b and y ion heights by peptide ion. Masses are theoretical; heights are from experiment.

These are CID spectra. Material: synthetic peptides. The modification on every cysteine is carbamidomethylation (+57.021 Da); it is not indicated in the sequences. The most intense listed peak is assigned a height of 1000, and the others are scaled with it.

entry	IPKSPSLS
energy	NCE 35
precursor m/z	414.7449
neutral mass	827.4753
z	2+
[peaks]
211.144/40 (b2)
219.134/10 (y2)
306.166/20 (y3)
339.239/170 (b3)
358.203/1000 (y7^2)
362.224/270 (b7^2)
403.219/20 (y4)
490.251/10 (y5)
610.356/50 (b6)
618.346/140 (y6)
715.398/310 (y7)
723.440/80 (b7)

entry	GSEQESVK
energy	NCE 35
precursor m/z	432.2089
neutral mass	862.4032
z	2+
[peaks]
145.061/177 (b2)
147.113/341 (y1)
246.181/141 (y2)
274.103/94 (b3)
295.661/12 (y5^2)
333.213/376 (y3)
360.182/753 (y6^2)
402.162/153 (b4)
403.698/1000 (y7^2)
462.256/365 (y4)
531.205/141 (b5)
590.314/753 (y5)
618.237/235 (b6)
717.305/435 (b7)
719.357/659 (y6)

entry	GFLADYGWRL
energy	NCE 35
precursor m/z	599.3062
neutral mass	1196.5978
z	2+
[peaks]
205.097/30 (b2)
288.203/100 (y2)
318.181/100 (b3)
389.218/60 (b4)
440.719/10 (y7^2)
474.282/60 (y3)
497.261/210 (y8^2)
504.245/110 (b5)
531.304/190 (y4)
533.759/1000 (b9^2)
570.795/130 (y9^2)
667.309/120 (b6)
694.367/110 (y5)
724.330/50 (b7)
809.394/210 (y6)
880.431/240 (y7)
910.409/100 (b8)
993.515/60 (y8)
1066.510/60 (b9)

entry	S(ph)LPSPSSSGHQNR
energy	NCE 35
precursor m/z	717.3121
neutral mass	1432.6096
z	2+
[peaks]
281.090/10 (b2)
289.162/20 (y2)
349.670/10 (y6^2)
417.220/30 (y3)
485.228/200 (y9^2)
528.745/10 (y10^2)
554.279/40 (y4)
577.271/1000 (y11^2)
611.301/40 (y5)
633.813/220 (y12^2)
698.333/40 (y6)
785.365/30 (y7)
872.397/10 (y8)
969.450/180 (y9)
1017.404/20 (b10)
1056.482/120 (y10)
1153.534/20 (y11)

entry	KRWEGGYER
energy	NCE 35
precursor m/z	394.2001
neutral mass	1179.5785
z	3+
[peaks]
175.119/400 (y1)
234.116/200 (y3^2)
262.627/100 (y4^2)
291.138/200 (y5^2)
300.666/100 (b4^2)
304.162/800 (y2)
448.698/200 (y7^2)
467.225/400 (y3)
503.741/300 (b8^2)
524.246/500 (y4)
526.749/900 (y8^2)
581.268/1000 (y5)

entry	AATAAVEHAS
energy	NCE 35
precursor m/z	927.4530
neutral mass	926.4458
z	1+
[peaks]
314.146/60 (y3)
386.203/10 (b5)
443.188/80 (y4)
485.272/40 (b6)
542.257/50 (y5)
613.294/40 (y6)
614.314/60 (b7)
684.331/30 (y7)
751.373/530 (b8)
785.379/40 (y8)
822.410/1000 (b9)
856.416/20 (y9)

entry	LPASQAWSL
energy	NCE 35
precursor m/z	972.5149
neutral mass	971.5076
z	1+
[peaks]
369.213/60 (b4)
405.213/20 (y3)
497.272/220 (b5)
568.309/600 (b6)
604.309/50 (y5)
691.341/90 (y6)
754.388/1000 (b7)
762.378/20 (y7)
841.420/450 (b8)
859.431/270 (y8)